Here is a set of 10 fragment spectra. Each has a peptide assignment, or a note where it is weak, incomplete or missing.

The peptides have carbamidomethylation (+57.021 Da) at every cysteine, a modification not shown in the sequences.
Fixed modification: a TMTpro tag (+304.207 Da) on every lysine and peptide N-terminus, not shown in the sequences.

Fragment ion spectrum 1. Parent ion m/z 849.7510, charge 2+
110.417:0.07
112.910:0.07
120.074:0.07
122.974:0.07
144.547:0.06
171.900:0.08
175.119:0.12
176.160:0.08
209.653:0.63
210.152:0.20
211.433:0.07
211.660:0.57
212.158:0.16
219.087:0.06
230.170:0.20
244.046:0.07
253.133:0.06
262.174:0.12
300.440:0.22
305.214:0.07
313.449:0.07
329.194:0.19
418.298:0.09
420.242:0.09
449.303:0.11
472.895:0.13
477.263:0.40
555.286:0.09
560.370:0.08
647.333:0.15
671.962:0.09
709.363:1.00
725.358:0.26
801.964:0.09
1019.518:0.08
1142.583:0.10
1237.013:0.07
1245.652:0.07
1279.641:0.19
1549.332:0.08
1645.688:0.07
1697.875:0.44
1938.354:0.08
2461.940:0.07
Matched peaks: none
Likeliest peptide: not identified

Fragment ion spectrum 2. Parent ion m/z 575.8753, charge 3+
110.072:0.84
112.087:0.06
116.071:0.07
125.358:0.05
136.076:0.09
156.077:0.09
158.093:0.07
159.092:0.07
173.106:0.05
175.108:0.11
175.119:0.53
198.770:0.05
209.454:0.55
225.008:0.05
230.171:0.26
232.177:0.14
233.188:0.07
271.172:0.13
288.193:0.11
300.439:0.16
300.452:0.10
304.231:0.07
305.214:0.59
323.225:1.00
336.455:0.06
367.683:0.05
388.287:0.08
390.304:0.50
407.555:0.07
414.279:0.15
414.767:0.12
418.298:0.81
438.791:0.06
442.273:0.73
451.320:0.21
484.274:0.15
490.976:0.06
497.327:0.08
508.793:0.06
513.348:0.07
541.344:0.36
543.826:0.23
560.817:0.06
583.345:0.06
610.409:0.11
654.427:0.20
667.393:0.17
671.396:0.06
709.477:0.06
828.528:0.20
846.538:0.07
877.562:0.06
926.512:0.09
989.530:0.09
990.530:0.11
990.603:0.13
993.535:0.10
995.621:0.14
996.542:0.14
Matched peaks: none
Likeliest peptide: none found

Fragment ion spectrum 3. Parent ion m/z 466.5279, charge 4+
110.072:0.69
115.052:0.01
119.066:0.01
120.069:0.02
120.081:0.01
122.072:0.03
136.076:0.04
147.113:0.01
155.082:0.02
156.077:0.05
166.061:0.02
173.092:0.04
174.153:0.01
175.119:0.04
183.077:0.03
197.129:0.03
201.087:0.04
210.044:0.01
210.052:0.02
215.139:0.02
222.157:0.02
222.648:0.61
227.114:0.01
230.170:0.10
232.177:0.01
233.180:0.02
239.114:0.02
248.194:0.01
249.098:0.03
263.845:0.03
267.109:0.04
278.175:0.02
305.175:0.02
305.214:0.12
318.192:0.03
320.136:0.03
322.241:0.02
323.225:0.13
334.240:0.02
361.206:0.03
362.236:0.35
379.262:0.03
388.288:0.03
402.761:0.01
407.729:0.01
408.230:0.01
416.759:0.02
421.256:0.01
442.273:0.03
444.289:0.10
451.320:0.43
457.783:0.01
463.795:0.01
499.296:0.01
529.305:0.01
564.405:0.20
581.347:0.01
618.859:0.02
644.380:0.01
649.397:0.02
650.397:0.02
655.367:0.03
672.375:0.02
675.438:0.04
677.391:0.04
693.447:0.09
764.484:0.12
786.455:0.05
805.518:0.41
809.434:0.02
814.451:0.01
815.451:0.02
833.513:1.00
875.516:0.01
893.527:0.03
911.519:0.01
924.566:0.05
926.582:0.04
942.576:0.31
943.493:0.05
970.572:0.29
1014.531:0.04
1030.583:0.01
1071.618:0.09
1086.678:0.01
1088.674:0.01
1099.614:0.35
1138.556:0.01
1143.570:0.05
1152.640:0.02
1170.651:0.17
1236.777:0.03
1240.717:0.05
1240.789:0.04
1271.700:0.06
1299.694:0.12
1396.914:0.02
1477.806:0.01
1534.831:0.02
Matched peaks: none
Likeliest peptide: unknown

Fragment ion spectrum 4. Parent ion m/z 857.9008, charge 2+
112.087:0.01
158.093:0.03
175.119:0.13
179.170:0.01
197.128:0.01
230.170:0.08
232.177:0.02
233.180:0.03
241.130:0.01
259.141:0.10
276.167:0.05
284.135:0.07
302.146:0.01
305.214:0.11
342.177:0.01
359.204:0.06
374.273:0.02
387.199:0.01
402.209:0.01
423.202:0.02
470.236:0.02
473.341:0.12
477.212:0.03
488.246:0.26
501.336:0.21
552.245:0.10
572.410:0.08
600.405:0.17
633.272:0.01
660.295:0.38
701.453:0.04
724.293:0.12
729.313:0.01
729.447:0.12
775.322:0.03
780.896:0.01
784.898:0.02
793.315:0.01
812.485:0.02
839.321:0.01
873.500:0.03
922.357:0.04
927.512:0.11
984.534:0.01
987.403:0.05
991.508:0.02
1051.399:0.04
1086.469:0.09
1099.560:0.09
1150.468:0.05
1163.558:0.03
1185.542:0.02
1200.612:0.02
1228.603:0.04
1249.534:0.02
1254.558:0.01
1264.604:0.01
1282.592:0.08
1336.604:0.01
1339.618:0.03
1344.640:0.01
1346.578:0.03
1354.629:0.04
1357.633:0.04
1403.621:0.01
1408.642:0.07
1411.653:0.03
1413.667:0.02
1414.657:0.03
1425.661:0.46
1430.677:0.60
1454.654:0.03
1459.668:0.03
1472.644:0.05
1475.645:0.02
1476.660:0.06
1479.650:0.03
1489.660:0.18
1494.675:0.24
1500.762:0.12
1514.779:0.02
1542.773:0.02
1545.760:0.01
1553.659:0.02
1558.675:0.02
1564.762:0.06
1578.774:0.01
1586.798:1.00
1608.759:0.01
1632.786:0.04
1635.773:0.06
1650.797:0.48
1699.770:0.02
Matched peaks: none
Likeliest peptide: unassigned

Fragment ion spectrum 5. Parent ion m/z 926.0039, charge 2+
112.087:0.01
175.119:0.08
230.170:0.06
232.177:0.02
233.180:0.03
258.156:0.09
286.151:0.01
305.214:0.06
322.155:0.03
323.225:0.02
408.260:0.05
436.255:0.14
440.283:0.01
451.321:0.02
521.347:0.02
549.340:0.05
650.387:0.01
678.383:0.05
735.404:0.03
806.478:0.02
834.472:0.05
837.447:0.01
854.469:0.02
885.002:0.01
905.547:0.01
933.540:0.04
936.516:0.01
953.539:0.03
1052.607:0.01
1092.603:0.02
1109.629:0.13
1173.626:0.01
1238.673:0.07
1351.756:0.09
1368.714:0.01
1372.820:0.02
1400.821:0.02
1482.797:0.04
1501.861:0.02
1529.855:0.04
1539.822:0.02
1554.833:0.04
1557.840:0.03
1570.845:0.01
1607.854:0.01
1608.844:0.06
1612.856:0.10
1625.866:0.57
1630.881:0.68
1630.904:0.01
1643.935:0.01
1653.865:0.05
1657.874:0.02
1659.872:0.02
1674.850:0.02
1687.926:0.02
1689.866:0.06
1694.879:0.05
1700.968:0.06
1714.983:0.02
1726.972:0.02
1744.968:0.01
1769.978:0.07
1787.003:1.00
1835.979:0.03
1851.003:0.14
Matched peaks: none
Likeliest peptide: unidentified

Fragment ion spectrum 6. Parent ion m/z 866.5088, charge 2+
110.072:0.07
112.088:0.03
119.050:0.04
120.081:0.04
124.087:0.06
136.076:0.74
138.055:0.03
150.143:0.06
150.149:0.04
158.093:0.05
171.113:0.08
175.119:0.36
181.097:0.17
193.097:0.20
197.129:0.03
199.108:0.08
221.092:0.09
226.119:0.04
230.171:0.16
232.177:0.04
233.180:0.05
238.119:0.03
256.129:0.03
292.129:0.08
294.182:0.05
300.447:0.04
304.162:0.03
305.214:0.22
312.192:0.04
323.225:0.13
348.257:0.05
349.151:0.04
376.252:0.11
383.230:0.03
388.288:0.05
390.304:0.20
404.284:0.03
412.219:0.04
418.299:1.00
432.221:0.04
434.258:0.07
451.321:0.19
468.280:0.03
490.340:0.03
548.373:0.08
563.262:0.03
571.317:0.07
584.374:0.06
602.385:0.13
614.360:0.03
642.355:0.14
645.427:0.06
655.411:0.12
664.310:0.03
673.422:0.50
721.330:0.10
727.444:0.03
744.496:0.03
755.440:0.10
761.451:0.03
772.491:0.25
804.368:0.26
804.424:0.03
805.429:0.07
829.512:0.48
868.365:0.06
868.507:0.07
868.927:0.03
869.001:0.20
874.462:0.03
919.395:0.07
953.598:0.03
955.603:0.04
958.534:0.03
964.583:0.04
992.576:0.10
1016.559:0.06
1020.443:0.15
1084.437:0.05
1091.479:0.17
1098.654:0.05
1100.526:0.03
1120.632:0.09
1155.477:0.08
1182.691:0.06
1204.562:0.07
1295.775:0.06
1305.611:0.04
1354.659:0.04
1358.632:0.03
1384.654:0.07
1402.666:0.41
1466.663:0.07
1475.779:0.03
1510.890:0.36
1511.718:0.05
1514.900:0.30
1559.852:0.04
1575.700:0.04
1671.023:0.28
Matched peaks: none
Likeliest peptide: unassigned

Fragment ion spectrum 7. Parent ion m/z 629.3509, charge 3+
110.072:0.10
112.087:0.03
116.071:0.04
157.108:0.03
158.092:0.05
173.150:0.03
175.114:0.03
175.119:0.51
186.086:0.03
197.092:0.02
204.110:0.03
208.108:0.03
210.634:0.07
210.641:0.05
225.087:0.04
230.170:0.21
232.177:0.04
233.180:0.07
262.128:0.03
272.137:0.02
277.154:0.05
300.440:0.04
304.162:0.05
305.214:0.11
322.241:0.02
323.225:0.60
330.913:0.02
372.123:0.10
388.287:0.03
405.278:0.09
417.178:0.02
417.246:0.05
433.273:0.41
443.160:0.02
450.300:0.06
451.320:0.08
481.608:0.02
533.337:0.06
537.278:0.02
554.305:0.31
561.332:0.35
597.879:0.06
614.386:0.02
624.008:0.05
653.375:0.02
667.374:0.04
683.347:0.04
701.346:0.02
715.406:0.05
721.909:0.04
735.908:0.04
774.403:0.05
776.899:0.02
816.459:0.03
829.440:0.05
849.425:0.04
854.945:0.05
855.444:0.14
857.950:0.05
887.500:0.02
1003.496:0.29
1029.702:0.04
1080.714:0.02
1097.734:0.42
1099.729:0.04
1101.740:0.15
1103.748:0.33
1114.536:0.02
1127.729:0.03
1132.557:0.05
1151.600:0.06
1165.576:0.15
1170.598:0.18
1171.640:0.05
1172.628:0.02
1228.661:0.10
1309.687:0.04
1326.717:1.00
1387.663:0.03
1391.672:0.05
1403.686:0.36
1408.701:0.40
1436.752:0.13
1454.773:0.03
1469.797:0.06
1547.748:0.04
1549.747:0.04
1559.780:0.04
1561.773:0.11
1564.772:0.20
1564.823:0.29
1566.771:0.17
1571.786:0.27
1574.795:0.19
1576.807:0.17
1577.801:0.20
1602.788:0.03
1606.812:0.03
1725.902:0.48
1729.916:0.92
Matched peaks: none
Likeliest peptide: no peptide assigned

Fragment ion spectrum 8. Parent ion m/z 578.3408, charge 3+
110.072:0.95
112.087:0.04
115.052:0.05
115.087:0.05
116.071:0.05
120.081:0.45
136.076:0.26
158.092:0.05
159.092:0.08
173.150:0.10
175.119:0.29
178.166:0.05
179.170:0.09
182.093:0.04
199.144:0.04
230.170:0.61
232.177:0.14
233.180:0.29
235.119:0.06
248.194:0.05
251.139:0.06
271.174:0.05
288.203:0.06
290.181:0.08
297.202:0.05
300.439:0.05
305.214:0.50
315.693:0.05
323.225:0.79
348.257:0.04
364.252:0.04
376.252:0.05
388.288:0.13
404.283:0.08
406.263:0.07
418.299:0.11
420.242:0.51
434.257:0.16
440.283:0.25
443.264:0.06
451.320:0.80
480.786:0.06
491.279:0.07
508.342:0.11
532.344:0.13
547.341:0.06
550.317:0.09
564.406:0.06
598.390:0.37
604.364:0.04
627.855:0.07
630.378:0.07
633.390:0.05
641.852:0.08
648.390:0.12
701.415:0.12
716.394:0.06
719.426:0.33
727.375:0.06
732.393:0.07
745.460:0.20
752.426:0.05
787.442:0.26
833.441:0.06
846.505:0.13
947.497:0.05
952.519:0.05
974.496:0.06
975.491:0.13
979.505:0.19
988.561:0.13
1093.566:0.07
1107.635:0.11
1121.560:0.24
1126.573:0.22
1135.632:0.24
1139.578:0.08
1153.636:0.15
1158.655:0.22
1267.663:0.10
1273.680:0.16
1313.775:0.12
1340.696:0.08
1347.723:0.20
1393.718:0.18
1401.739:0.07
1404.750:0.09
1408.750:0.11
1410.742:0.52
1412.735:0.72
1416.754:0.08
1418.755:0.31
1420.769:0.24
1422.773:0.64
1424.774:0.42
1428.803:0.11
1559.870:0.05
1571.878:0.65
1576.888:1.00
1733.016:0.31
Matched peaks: none
Likeliest peptide: no peptide assigned

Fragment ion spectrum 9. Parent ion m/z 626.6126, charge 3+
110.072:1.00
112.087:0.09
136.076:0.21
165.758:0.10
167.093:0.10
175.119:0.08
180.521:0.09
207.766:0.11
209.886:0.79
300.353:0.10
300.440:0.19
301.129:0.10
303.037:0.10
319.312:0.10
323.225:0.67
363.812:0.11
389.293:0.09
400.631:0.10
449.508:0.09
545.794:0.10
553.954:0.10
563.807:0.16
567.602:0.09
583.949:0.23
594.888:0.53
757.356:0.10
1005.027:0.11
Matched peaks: none
Likeliest peptide: unassigned

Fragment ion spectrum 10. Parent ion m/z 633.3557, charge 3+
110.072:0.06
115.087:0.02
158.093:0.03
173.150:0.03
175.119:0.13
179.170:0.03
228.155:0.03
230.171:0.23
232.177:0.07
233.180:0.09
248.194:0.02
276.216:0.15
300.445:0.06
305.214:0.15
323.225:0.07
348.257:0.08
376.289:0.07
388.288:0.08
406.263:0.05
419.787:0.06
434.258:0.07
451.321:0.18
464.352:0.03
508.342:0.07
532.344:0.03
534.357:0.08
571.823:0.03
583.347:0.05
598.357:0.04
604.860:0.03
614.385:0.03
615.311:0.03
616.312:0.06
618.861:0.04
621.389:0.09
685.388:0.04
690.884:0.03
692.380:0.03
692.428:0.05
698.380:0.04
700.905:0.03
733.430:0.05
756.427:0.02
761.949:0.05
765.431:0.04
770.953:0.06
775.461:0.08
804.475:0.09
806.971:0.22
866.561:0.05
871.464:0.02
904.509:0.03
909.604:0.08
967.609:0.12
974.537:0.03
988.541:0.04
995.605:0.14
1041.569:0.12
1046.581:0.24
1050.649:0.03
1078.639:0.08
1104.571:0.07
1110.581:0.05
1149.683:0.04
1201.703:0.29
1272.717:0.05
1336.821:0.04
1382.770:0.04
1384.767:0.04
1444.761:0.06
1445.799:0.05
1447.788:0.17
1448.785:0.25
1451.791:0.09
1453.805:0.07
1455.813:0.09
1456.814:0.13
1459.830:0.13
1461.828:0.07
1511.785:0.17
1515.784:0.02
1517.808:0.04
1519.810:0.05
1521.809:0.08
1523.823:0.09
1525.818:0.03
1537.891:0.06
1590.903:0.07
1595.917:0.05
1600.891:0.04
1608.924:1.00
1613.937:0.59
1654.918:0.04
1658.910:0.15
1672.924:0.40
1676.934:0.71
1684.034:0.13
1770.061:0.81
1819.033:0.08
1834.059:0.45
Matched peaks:
  1448.785 y7-NH3 isotope
  451.321 y1
  1447.788 y7-NH3
  305.214 whole tag
  995.605 b3
  967.609 a3
  621.389 y3-CH4SO
  1078.639 b4-CH4SO
  534.357 y2-CH4SO
  434.258 b1
  692.428 y4-CH4SO
  406.263 a1
  866.561 b2
  1149.683 b5-CH4SO
  598.357 y2
  685.388 y3
  571.823 b4^2
  756.427 y4
Likeliest peptide: EKEM[Oxidation]ASM[Oxidation]K (confidence 0.90)
Calculated monoisotopic mass: 1897.0471 Da
Precursor error: -0.9 ppm
Backbone bonds with an ion: 7 of 7
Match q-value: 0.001

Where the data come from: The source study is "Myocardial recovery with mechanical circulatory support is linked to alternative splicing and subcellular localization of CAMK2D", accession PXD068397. The biological source of the sample is Homo sapiens. Digestion protease: trypsin. Data were collected on Q Exactive HF-X. Note that fragments of known charge are reported as if singly charged.